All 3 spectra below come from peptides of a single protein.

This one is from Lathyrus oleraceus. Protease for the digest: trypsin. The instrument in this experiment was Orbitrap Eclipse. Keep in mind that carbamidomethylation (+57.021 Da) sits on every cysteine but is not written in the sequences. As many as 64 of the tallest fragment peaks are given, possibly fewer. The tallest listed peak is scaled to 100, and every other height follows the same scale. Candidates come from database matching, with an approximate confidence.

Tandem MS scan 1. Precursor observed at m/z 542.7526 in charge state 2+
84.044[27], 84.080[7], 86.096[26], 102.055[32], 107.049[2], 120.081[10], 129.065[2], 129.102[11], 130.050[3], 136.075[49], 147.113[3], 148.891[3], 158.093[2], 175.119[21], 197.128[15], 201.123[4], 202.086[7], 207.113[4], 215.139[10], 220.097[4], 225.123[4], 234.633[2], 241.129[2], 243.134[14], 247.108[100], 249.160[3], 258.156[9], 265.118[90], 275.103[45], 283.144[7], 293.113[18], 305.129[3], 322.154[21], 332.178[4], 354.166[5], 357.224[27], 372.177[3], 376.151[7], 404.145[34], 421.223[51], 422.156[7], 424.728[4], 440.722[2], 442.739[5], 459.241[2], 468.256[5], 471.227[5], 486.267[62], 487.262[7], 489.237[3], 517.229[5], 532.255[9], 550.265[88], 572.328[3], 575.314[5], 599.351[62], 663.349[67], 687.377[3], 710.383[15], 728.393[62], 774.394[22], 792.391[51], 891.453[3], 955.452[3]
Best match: EYELEVM(ox)R
Assignment confidence: almost certain
Other possibilities: none close
Peaks accounted for:
84.04  Imm-E-H2O
86.10  Imm-L/I
102.06  a1
136.08  Imm-Y
158.09  y1-NH3
175.12  y1
215.14  EL-CO internal
225.12  EL-H2O internal
243.13  EL internal
258.16  y2-CH4SO
265.12  a2
275.10  b2-H2O
293.11  b2
305.13  y2-NH3
322.15  y2
332.18  y5^2
354.17  ELE-H2O internal
357.22  y3-CH4SO
372.18  ELE internal
376.15  EVM(ox) internal
404.15  b3-H2O
421.22  y3
422.16  b3
486.27  y4-CH4SO
489.24  LEVM(ox) internal
517.23  b4-H2O
532.26  y4-H2O
550.27  y4
599.35  y5-CH4SO
663.35  y5
728.39  y6-CH4SO
792.39  y6
891.45  y7-CH4SO
955.45  y7

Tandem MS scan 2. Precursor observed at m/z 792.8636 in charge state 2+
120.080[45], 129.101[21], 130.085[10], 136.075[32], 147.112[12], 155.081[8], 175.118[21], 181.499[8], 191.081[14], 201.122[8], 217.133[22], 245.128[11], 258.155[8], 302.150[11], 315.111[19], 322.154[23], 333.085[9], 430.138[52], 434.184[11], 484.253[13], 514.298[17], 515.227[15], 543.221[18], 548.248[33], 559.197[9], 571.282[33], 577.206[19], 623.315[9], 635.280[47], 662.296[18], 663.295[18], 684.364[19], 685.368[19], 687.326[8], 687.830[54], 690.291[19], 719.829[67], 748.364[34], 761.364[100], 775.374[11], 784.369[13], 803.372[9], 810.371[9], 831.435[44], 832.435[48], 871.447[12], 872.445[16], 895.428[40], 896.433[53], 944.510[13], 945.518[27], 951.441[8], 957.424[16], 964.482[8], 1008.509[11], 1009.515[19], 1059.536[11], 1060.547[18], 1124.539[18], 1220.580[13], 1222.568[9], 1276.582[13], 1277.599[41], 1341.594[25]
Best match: FPGCDIFLSPEM(ox)R
Assignment confidence: almost certain
Other possibilities: none close
Peaks accounted for:
120.08  Imm-F
175.12  y1
217.13  a2
245.13  b2
258.16  y2-CH4SO
302.15  b3
315.11  PGC internal
322.15  y2
333.09  GCD internal
430.14  PGCD internal
484.25  y4-CH4SO
543.22  PGCDI internal
548.25  y4
559.20  b5-H2O
571.28  y5-CH4SO
577.21  b5
635.28  y5
662.30  a6
684.36  y6-CH4SO
690.29  b6
748.36  y6
831.44  y7-CH4SO
895.43  y7
1008.51  y8

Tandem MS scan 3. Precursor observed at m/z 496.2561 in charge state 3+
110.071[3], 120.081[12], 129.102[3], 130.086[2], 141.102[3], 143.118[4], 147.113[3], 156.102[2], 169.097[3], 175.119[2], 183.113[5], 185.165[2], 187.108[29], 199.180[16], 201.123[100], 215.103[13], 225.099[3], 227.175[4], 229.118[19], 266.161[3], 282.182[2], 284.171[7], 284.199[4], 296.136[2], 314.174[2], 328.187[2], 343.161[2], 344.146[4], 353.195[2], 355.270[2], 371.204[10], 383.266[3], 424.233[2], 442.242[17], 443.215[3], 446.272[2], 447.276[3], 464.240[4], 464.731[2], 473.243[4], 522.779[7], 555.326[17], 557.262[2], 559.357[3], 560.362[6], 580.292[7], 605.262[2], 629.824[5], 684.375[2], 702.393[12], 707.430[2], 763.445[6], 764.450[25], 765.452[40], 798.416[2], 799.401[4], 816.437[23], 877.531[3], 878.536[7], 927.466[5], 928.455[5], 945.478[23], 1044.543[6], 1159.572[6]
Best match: DLVDVENFLASHK
Assignment confidence: almost certain
Other possibilities: none close
Peaks accounted for:
110.07  Imm-H
120.08  Imm-F
129.10  y1-H2O
130.09  y1-NH3
147.11  y1
187.11  VD-CO internal
201.12  a2
215.10  VD internal
225.10  SH internal
229.12  b2
266.16  y2-H2O
284.17  y2
296.14  ASH internal
314.17  VDV internal
328.19  b3
343.16  VEN internal
344.15  DVE internal
353.20  y3-H2O
371.20  y3
424.23  y4-H2O
442.24  y4
443.22  b4
464.24  y8-H2O^2
464.73  y8-NH3^2
473.24  y8^2
522.78  y9^2
555.33  y5
580.29  y10^2
629.82  y11^2
702.39  y6
816.44  y7
927.47  y8-H2O
928.46  y8-NH3
945.48  y8
1044.54  y9
1159.57  y10
Probable co-eluting peptide: LLGFLALSR (2+, m/z 495.31): y1 175.12, b2 227.18, b3 284.20, y4 446.27, y5 559.36, y7 763.45

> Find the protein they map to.
Carbamoyl phosphate synthase arginine-specific large chain, chloroplastic (KIW84_057661, A0A9D5AP59, Pisum sativum).

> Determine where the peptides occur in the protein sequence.
EYELEVMR (293-300), DLVDVENFLASHK (545-557), FPGCDIFLSPEMR (991-1003).

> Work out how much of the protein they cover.
Coverage by residue: 34 of 1169 (3%).